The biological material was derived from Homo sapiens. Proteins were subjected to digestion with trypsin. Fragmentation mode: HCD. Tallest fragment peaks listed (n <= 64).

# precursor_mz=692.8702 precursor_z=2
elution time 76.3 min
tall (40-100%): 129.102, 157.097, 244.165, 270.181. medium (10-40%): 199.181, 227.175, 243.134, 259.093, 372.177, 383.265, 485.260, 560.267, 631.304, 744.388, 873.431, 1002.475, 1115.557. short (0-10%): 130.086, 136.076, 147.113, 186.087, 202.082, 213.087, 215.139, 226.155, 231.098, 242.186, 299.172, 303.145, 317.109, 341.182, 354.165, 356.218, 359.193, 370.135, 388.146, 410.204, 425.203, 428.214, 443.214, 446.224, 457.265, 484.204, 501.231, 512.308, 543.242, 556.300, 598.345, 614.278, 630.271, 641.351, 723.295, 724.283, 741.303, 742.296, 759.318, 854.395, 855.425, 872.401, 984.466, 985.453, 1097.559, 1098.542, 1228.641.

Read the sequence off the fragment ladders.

Precursor: m/z 692.8702; charge: 2+; neutral mass: 1383.726 Da.

y ladder from the C-terminus, baseline water + proton = 19.018:
y1 147.113: +128.095 = K
y2 244.165: +97.052 = P
y3 359.193: +115.028 = D
y4 446.224: +87.031 = S
y5 560.267: +114.043 = N
y6 631.304: +71.037 = A
y7 744.388: +113.084 = L/I
y8 873.431: +129.043 = E
y9 1002.475: +129.044 = E
y10 1115.557: +113.082 = L/I
y11 1228.641: +113.084 = L/I
Delta mass, final y ion to intact peptide (MH+): 156.09 = tentatively R, or G + V, order unknown

b series, N-terminal end first, starting from the mass of a proton (1.007):
b? 157.097: +156.090 = tentatively R, or G + V, order unknown
b? 270.181: +113.084 = L/I
b? 383.265: +113.084 = L/I
b? 512.308: +129.043 = E
b? 641.351: +129.043 = E

That gives [gap 156.090]LLEELANSDPK; these steps do not settle the rest. L stands for leucine or isoleucine, which have the same mass.

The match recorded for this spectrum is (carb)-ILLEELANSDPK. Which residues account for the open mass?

(carb)-I accounts for the 156.090 gap (calc. 156.090).
Total: 1383.725 Da calculated, 1383.726 Da from the precursor.

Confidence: confident
Peak annotations: 147.113 (y1), 244.165 (y2), 359.193 (y3), 446.224 (y4), 560.267 (y5), 631.304 (y6), 744.388 (y7), 873.431 (y8), 1002.475 (y9), 1115.557 (y10), 1228.641 (y11), 157.097 (b1), 270.181 (b2), 383.265 (b3), 512.308 (b4), 641.351 (b5), 130.086 (y1-NH3), 226.155 (y2-H2O), 341.182 (y3-H2O), 428.214 (y4-H2O), 543.242 (y5-NH3), 614.278 (y6-NH3), 855.425 (y8-H2O), 984.466 (y9-H2O), 985.453 (y9-NH3), 129.102 (a1), 242.186 (a2), 186.087 (internal AN), 199.181 (internal LL-CO), 202.082 (internal NS), 213.087 (internal DP), 215.139 (internal LE-CO), 227.175 (internal LL), 231.098 (internal EE-CO), 243.134 (internal LE), 259.093 (internal EE), 299.172 (internal LAN), 317.109 (internal NSD), 354.165 (internal LEE-H2O), 356.218 (internal LLE), 372.177 (internal LEE), 388.146 (internal ANSD), 443.214 (internal EELA), 485.260 (internal LLEE)